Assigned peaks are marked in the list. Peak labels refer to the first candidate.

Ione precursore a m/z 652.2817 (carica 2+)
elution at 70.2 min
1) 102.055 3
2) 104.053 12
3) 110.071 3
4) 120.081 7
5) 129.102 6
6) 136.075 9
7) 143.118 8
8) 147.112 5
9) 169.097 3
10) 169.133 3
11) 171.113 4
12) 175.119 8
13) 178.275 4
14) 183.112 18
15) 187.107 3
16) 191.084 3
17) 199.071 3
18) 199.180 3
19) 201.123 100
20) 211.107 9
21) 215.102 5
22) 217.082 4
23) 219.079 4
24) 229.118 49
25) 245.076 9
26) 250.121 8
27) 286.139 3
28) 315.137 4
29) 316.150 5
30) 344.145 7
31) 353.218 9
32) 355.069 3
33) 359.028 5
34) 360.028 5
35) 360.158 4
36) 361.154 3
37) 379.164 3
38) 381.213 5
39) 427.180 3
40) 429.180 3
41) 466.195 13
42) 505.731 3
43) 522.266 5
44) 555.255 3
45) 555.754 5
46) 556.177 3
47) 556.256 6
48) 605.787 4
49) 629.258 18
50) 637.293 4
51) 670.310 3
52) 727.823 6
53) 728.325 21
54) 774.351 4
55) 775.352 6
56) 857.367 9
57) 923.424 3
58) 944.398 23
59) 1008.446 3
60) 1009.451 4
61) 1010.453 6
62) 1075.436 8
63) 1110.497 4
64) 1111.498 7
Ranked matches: unassigned
Precursor neutral mass: 1302.549 Da

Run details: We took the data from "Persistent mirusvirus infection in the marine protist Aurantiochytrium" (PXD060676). Cell pellets lysed in NP-40/deoxycholate buffer, benzonase-treated, SDS/DTT denatured, alkylated, bead-based (SP3-like) cleanup, trypsin/Lys-C digestion, SPE desalting; nanoLC C18 on Orbitrap Fusion Lumos, DDA or DIA with three gas-phase m/z range injections. Proteolysis: trypsin. MS/MS on Orbitrap Fusion Lumos, fragmentation by HCD.